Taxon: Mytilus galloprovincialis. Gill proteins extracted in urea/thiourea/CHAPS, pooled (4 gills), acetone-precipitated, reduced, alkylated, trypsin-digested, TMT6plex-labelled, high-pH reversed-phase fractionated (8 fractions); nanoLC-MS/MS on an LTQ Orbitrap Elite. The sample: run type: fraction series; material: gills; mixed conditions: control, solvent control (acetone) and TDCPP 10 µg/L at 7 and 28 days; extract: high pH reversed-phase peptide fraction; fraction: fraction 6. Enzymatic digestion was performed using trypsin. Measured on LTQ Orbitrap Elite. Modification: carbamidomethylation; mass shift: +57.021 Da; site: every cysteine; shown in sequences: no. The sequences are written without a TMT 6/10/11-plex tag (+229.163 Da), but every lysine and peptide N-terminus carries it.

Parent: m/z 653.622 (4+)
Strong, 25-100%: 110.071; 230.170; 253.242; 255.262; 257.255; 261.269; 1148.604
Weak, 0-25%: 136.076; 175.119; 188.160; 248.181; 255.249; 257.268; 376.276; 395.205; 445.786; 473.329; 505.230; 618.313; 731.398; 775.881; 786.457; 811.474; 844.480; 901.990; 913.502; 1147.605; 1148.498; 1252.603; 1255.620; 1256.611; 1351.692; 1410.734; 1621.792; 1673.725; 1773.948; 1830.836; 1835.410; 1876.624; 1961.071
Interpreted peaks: 376.276: y(1), 473.329: y(2), 786.457: y(5), 1410.734: y(11), 505.230: b(2), 618.313: b(3), 731.398: b(4), 844.480: b(5), 230.170: intact tag
Peptide candidates:
  DCILLKPPCGGRPSEPK (probable)
Elemental formula: C106[13C]12H198N27[15N]3O31S2
Intensity explained: 23%
Cleavages seen: 8 of 16
Source protein: Chitin-binding type-4 domain-containing protein (MGAL_10B028315, A0A8B6DL47)
Protein positions: 57-73
Protein's organism: Mytilus galloprovincialis
Observed mass: 2610.459 Da
Residues whose order the peaks leave open: D1-C2, P7-R12, P13-E15